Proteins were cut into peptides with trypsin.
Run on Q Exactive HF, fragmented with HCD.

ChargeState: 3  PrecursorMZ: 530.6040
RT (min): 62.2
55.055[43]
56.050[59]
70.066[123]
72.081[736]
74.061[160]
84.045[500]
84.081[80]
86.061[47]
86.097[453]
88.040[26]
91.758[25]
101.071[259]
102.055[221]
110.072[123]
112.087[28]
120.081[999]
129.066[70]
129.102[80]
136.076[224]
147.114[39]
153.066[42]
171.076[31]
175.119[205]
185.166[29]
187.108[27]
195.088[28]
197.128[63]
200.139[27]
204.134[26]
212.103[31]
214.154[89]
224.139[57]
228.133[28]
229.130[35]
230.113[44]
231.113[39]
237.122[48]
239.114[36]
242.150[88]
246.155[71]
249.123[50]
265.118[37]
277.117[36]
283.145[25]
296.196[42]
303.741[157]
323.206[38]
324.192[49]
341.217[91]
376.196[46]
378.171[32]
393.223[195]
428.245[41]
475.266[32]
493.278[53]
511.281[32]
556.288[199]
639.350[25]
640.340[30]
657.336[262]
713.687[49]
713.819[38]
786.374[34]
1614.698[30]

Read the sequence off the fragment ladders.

For the precursor at m/z 530.6040 in charge state 3+, the neutral mass is 1588.790 Da.

y ladder as read from the C-terminus, with water plus a proton (19.018) as the base:
y1 175.119: +156.101 = R
y2 246.155: +71.036 = A
y3 393.223: +147.068 = F
y4 556.288: +163.065 = Y
y5 657.336: +101.048 = T
y6 786.374: +129.038 = E
What is left from the last y ion to MH+: 803.42 = residues not identified by this step

b ions read from the N-terminal end; the starting point is a proton (1.007):
b2 242.150: +241.143 = possibly L/I + Q
b3 341.217: +99.067 = V
b4 428.245: +87.028 = S

Joining the ladders at b 428.245 and y 786.374: 376.19 = residues not identified by this step

The steps fix <gap 241.143>VS<gap 376.19>ETYFAR, where a mass stands for residues that they leave open.

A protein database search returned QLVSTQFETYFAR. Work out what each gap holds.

241.143 = QL (calculated 241.143)
376.19 = TQF (calculated 376.175)
Its calculated mass is 1588.789 Da, and the precursor gives 1588.790.

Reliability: 99%
Peaks accounted for: y1 = 175.119 | y2 = 246.155 | y3 = 393.223 | y4 = 556.288 | y5 = 657.336 | y6 = 786.374 | b2 = 242.150 | b3 = 341.217 | b4 = 428.245 | y2-NH3 = 229.130 | y3-NH3 = 376.196 | b2-H2O = 224.139 | b3-H2O = 323.206 | b3-NH3 = 324.192 | b5-H2O = 511.281 | b6-H2O = 639.350 | a1 = 101.071 | a2 = 214.154 | int. VS = 187.108 | int. TQ-H2O = 212.103 | int. TQ = 230.113 | int. TY-CO = 237.122 | int. FE-CO = 249.123 | int. TY = 265.118 | int. FE = 277.117 | V immonium = 72.081 | T immonium = 74.061 | E-H2O immonium = 84.045 | L/I immonium = 86.097 | E immonium = 102.055 | R-NH3 immonium = 112.087 | F immonium = 120.081 | Y immonium = 136.076